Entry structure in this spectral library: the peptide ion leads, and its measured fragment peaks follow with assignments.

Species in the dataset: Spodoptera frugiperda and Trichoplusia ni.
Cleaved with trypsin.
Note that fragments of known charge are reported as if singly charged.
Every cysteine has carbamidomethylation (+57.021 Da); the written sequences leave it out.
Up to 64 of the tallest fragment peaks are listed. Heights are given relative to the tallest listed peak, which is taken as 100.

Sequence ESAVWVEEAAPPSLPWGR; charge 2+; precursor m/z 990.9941
159.091	3	immonium W
175.119	2	y1
178.234	5	?
224.102	2	?
258.161	1	int(VW-CO)
270.108	4	b3-H2O
286.155	4	int(VW)
288.119	8	b3
341.182	2	?
359.193	2	a4
369.177	2	b4-H2O
387.187	5	b4
415.196	3	int(WVE)
455.247	1	?
515.274	15	y4
544.238	1	int(WVEE)
545.269	1	a5
555.259	4	b5-H2O
573.268	5	b5
628.358	2	y5
654.327	3	b6-H2O
672.332	3	b6
812.444	4	y7
891.491	1	y8-H2O
892.464	8	y8-NH3
909.495	100	y8
930.434	1	b8
932.912	1	?
950.978	1	?
951.446	1	?
954.469	2	?
959.474	3	?
980.535	24	y9
1051.577	18	y10
1058.581	1	?
1153.010	1	?
1180.615	15	y11
1309.655	35	y12
1408.720	12	y13
1594.820	9	y14
1595.809	11	?
1918.910	3	?
How sure: 0.99

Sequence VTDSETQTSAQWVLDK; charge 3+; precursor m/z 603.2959
128.107	17	?
129.102	11	y1-H2O
130.086	10	y1-NH3
143.118	24	?
147.113	27	y1
159.092	31	immonium W
171.113	26	?
173.129	94	a2
175.119	12	?
189.087	10	int(TS)
200.103	11	int(AQ)
201.124	71	b2
212.103	10	int(TQ-H2O)
213.087	13	?
217.082	16	int(TD)
228.135	30	?
230.114	11	int(TQ)
244.166	19	?
262.140	53	y2
300.191	15	?
313.223	27	?
322.185	13	?
375.225	72	y3
386.185	12	int(AQW)
412.183	10	?
415.145	20	?
433.156	18	int(TDSE)
440.185	19	?
473.215	15	int(SAQW)
474.292	47	y4
514.216	11	b5-H2O
532.227	27	b5
599.307	16	?
615.265	37	b6-H2O
650.297	13	?
660.374	89	y5
663.307	30	?
670.285	10	?
693.798	10	?
734.313	13	?
761.333	13	b7
771.412	33	y6-NH3
788.434	55	y6
792.351	17	?
816.387	24	?
859.466	82	y7
879.380	79	?
913.395	17	?
946.498	100	y8
948.451	13	?
1010.422	38	?
1011.409	30	?
1012.428	22	?
1045.494	10	?
1047.545	97	y9
1109.489	29	?
1157.594	11	y10-H2O
1274.564	17	?
1339.565	19	?
1384.609	15	?
1394.707	98	?
1449.591	68	?
1629.754	38	?
1694.750	28	?
How sure: 0.99

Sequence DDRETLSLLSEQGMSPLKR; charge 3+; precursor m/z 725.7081
120.081	5	?
125.951	2	?
129.103	3	?
136.076	9	?
137.596	2	?
149.045	3	?
175.120	10	y1
178.237	8	?
186.108	2	?
190.342	2	?
201.125	2	int(LS)
221.086	3	?
239.095	3	?
281.052	4	?
283.144	5	?
299.062	17	?
310.217	2	?
355.069	4	?
359.030	9	?
394.727	3	y7^2
415.039	5	?
429.089	3	?
450.244	11	y8-NH3^2
465.734	3	b8^2
496.321	2	y4-NH3
513.353	13	y4
548.775	2	?
565.790	3	b10^2
569.421	3	?
596.811	3	?
600.386	18	y5
623.600	2	?
638.848	5	?
720.038	4	parent-NH3^3
730.340	5	b6
731.430	4	y6
740.370	3	?
775.401	4	?
788.449	62	y7
799.359	11	b7-H2O
817.372	33	b7
839.930	3	?
843.596	3	?
899.470	4	y8-NH3
902.459	13	a8
905.971	3	?
916.505	32	y8
930.453	100	b8
931.954	4	?
932.970	4	?
1015.537	9	?
1028.521	3	y9-NH3
1043.536	30	b9
1045.559	16	y9
1046.533	3	?
1112.577	3	b10-H2O
1115.556	4	y10-NH3
1131.565	4	?
1132.573	8	y10
1132.587	27	?
1133.576	15	?
1259.608	15	b11
1989.555	7	?
2176.102	41	?
How sure: 0.99

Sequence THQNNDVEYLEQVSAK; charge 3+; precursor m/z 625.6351
136.076	85	immonium Y
147.112	17	y1
223.082	15	?
305.183	21	y3
314.109	15	?
404.247	16	y4
590.260	16	?
619.999	55	?
661.353	81	y6
710.289	100	b6
728.338	16	?
774.445	20	y7
809.350	19	b7
914.415	19	?
937.484	23	y8
1048.517	23	y9-H2O
1066.558	26	y9
How sure: 0.99